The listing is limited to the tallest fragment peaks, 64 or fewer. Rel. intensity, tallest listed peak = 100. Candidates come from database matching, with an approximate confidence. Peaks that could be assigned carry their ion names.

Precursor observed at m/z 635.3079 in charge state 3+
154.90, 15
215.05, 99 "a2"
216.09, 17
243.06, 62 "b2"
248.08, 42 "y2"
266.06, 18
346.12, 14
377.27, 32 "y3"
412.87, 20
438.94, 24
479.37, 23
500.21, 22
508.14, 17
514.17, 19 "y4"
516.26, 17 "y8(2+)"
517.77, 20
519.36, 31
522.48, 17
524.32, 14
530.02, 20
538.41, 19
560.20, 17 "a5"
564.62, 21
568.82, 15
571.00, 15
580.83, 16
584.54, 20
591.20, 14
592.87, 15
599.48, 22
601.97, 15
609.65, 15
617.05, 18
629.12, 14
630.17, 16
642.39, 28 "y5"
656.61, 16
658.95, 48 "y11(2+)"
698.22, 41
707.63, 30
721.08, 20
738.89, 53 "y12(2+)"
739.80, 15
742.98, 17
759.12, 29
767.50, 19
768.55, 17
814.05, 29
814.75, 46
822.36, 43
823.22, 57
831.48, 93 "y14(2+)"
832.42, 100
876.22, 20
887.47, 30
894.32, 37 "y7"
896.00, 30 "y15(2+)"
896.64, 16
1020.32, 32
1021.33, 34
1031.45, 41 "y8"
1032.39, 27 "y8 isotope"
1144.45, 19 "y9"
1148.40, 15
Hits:
  LEGQC[+57.0215]TALHHDKHETK: 99%
Modified residues: carbamidomethylation on C5; Molecular formula: C79H126N26O27S; From protein: EF-hand calcium-binding domain-containing protein 4B (CRACR2A, Q9BSW2); Location: 287-302; Residues the ladder does not order: G3-Q4, T6-A7, H10-D11, T15-K16

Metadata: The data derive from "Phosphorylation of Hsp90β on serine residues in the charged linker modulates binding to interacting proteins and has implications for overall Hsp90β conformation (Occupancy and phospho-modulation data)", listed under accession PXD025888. Sample organism: Homo sapiens. Acquisition was done on Orbitrap Fusion. Fragment masses are of low resolution, good to about 0.5 m/z.